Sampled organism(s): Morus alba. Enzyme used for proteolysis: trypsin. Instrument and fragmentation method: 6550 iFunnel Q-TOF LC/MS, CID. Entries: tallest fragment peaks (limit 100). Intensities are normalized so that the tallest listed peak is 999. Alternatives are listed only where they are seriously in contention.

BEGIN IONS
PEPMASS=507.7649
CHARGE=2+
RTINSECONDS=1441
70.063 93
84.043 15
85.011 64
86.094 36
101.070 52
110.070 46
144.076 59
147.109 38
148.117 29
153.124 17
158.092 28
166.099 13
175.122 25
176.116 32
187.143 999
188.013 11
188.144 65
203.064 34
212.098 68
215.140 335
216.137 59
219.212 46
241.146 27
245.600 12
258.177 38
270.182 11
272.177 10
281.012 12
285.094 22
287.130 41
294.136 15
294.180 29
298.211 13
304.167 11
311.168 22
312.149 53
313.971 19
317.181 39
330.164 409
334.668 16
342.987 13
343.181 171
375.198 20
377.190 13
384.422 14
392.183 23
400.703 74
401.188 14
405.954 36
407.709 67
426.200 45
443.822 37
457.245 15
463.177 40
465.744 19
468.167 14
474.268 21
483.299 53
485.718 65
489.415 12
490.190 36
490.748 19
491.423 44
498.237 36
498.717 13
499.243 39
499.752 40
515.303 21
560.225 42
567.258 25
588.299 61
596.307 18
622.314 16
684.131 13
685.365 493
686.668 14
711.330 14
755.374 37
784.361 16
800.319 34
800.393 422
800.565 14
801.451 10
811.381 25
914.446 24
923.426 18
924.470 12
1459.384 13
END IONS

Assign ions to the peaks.
175.12 is y1, 304.17 is y2, 375.20 is y3, 474.27 is y4, 588.30 is y5, 685.37 is y6, 343.18 is y6(2+), 800.39 is y7, 400.70 is y7(2+), 457.25 is y8(2+), 215.14 is b2, 330.16 is b3, 158.09 is y1-17, 287.13 is y2-17, 334.67 is y6-17(2+), 392.18 is y7-17(2+), 622.31 is b6-18, 187.14 is a2, 499.24 is p-17(2+), 426.20 is int DPNV, 70.06 is P immonium, 86.09 is L/I immonium

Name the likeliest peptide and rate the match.
TLDPNVAER - 0.99

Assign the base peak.
The peak at m/z 187.143 belongs to a2, i.e. the first 2 residues (TL), charge 1+, minus CO.

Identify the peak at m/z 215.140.
You are looking at b2 at m/z 215.140, which corresponds to the first 2 residues (TL), charge 1+.

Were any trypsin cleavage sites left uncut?
No, none.

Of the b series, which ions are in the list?
b2 and b3.